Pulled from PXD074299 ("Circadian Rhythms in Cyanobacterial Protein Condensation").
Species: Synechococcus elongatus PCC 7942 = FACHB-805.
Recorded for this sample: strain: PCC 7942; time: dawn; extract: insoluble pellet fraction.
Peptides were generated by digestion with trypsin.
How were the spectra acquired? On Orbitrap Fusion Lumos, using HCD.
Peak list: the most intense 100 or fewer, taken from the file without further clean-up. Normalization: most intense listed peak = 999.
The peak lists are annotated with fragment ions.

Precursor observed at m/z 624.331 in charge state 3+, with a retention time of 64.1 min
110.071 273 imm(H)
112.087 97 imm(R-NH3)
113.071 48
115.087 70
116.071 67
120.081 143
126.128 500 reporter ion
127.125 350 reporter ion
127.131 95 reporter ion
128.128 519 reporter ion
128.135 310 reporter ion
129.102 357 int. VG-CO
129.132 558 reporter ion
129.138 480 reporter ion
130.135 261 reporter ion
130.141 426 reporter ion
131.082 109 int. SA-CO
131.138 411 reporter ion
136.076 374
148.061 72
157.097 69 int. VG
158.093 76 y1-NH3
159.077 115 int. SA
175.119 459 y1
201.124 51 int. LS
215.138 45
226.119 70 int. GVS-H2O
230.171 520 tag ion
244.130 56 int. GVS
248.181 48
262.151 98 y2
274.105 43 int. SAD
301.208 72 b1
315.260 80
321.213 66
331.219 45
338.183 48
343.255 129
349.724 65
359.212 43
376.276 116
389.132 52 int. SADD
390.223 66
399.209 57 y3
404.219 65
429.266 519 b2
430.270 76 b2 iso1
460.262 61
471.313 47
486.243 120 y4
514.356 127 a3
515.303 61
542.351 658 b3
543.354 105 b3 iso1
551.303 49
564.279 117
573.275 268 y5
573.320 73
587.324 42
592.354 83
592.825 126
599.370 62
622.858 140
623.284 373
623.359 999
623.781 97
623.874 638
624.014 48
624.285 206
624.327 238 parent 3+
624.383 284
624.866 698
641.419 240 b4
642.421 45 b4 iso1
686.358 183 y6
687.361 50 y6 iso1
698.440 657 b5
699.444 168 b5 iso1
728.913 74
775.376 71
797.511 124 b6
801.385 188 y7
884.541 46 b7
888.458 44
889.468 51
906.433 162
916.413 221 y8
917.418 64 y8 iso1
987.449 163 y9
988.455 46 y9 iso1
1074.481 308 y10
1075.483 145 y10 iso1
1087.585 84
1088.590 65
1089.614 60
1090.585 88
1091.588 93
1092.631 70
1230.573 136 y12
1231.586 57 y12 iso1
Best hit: (+229.16)-AQIVGVSADDLSSHSR
ID confidence: firm, 99%
Also possible: -
PTMs: a TMT 6/10/11-plex tag on the N-terminus
Formula: C75[13C]4H132N23[15N]O28
Monoisotopic mass: 1869.9747 Da
From protein: thioredoxin-dependent peroxiredoxin (Synpcc7942_0642, Q31QJ5)
Residues: 96-111
Organism: Synechococcus elongatus
Precursor neutral mass: 1869.971 Da
Termini: one end was not made by the enzyme
Order not fixed by the main ion series: none